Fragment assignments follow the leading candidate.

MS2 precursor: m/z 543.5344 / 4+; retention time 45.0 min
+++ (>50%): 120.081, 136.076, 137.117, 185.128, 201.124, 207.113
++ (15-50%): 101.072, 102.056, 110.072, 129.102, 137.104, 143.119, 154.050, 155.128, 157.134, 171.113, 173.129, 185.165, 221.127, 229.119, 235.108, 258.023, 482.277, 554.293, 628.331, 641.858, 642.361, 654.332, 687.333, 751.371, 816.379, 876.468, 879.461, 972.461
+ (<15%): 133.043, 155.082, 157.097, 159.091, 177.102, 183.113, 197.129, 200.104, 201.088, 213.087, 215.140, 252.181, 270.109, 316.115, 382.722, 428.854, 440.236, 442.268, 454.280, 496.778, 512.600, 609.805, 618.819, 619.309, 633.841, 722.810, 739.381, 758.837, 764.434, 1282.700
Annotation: 185.128 [y1 +R[+10.0083]] | 442.268 [y4 +VSA] | 628.331 [y6 +GE] | 764.434 [y7 +K[+8.0142]] | 382.722 [y7²⁺] | 879.461 [y8 +D] | 440.236 [y8²⁺] | 496.778 [y9²⁺ +I] | 554.293 [y10²⁺ +D] | 618.819 [y11²⁺ +E] | 654.332 [y12²⁺ +A] | 739.381 [y14²⁺ +GL] | 482.277 [b4] | 751.371 [b7 +PDG] | 609.805 [y11-H2O²⁺] | 221.127 [b2-NH3] | 454.280 [a4] | 270.109 [int(PDG)] | 316.115 [int(AED)] | 102.056 [imm E] | 120.081 [imm F]
Leading candidate: AR[+10.0083]PFPDGLAEDIDK[+8.0142]GEVSAR[+10.0083] 0.99
Molecular formula: C74[13C]18H147N17[15N]10O32 | Calculated mass: 2170.1013 Da | Error: +3.3 ppm | From protein: Elongation factor 2 (EEF2, P13639) | Location: 606-625 | Observed mass: 2170.108 Da

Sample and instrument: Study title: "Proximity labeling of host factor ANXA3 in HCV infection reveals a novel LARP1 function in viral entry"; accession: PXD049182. Sample details: organism: Homo sapiens; hepatitis C virus; strain: Huh7.5; material: cell lysate streptavidin pull-down; extract: biotinylated proteins, streptavidin enrichment, in-gel trypsin digest. Proteolysis: trypsin. Spectra from Q Exactive, fragmentation method HCD.